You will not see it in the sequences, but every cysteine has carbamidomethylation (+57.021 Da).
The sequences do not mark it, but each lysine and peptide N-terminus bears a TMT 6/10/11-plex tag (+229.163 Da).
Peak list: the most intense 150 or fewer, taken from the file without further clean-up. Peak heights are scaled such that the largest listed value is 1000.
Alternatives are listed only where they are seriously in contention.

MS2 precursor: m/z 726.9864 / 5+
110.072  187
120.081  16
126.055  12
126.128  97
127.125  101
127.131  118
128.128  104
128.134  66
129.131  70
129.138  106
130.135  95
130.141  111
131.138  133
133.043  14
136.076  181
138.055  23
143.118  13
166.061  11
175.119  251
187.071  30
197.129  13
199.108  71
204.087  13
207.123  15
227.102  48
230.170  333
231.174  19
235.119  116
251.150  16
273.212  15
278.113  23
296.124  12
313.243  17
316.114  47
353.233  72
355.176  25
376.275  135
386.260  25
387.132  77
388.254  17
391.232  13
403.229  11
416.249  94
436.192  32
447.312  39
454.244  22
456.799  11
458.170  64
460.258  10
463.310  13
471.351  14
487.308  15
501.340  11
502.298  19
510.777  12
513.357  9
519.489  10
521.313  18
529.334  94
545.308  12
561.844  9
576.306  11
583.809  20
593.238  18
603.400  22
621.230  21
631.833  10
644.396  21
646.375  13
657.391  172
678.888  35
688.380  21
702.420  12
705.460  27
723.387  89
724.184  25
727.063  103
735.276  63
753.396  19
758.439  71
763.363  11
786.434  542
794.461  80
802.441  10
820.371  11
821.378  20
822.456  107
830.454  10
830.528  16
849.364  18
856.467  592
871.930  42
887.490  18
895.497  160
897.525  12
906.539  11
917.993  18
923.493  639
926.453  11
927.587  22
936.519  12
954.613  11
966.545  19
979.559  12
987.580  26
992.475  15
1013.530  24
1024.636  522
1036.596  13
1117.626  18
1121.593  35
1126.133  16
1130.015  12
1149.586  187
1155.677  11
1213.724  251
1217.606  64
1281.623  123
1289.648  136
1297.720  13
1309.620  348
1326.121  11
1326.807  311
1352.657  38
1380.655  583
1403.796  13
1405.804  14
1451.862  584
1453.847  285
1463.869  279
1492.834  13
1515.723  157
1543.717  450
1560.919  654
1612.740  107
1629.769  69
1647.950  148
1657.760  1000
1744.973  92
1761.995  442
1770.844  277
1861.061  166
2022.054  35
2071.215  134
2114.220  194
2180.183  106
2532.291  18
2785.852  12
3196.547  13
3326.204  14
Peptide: WIQEHPECAYNLVNSPHLKPAWVLDR
ID confidence: very high
Not ruled out: nothing close
PTMs: only the fixed ones
Chemical formula: C161[13C]8H254N42[15N]2O43S
Intensity explained: 75%
Organism: Homo sapiens
Order not fixed by the main ion series: P20-A21, L24-D25
Fragment ions: imm(H) at 110.072; tag reporter at 126.128; tag reporter at 127.125; tag reporter at 127.131; tag reporter at 128.128; tag reporter at 128.134; tag reporter at 129.131; tag reporter at 129.138; tag reporter at 130.135; tag reporter at 130.141; tag reporter at 131.138; imm(C(cam)) at 133.043; imm(Y) at 136.076; y1 at 175.119; int PE-CO at 199.108; int HP-CO at 207.123; int PE at 227.102; cleaved tag at 230.170; cleaved tag+i at 231.174; int HP at 235.119; int HL at 251.150; int YN at 278.113; int PAW at 355.176; int PEC at 387.132; a1 at 388.254; y3 at 403.229; b1 at 416.249; int NSPH at 436.192; int PAWV at 454.244; int PECA at 458.170; int LK at 471.351; a2 at 501.340; y4 at 502.298; b6^2 at 510.777; b2 at 529.334; int PECAY at 621.230; b3 at 657.391; y5 at 688.380; int PHLK at 705.460; p-H2O^5 at 723.387; int PECAYN at 735.276; a4 at 758.439; b10-H2O^2 at 763.363; b4 at 786.434; b11-H2O^2 at 820.371; y7 at 856.467; a5 at 895.497; b5 at 923.493; b13-H2O^2 at 926.453; y15^2 at 987.580; b14^2 at 992.475; y17-NH3^2 at 1117.626; a7 at 1121.593; y17^2 at 1126.133; b7 at 1149.586; y8 at 1213.724; a8 at 1281.623; b8 at 1309.620; y9 at 1326.807; a9 at 1352.657; b9 at 1380.655; y10 at 1463.869; a10 at 1515.723; b10 at 1543.717; y11 at 1560.919; a11 at 1629.769; y12 at 1647.950; b11 at 1657.760; y13-NH3 at 1744.973; y13 at 1761.995; b12 at 1770.844; y14 at 1861.061

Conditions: Species sampled: Homo sapiens. Recorded for this sample: strain: hiPSC-derived retinal pigment epithelium (from IMR-90 fibroblast iPSCs); material: cells. The peptides come from proteins digested with trypsin. Instrument of acquisition: Q Exactive. Fragments with a clear isotope pattern were recalculated as singly charged ions.